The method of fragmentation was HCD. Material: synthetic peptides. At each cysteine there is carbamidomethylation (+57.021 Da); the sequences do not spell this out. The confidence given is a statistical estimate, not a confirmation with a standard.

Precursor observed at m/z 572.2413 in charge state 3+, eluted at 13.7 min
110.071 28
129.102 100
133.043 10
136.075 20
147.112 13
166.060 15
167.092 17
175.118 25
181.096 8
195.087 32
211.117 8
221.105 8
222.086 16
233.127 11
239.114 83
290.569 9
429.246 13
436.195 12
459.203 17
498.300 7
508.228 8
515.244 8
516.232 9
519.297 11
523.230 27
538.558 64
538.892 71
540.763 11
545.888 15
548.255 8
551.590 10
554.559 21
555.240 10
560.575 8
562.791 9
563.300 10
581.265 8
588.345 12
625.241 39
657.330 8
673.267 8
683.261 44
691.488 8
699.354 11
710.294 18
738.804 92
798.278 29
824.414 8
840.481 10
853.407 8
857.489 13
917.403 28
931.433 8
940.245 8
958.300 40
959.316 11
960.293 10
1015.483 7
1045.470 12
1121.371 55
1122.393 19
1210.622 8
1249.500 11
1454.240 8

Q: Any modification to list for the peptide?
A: No, there is none to report.

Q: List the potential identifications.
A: THGGIKYCDCSTCR
Confidence: 99%
Other candidates: none close

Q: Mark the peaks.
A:
  738.80 y12^2+
  239.11 b2
  538.89 y13^3+ iso1
  538.56 y13^3+
  1121.37 y8
  683.26 y5
  958.30 y7
  625.24 y9^2+
  195.09 internal-HG
  798.28 y6
  110.07 Imm-H
  523.23 y4
  175.12 y1
  136.08 Imm-Y
  710.29 y11^2+
  167.09 internal-HG-CO
  436.20 y3
  133.04 Imm-C(cam)
  221.11 b2-H2O
  673.27 y10-NH3^2+
  211.12 a2
  508.23 b9-NH3^2+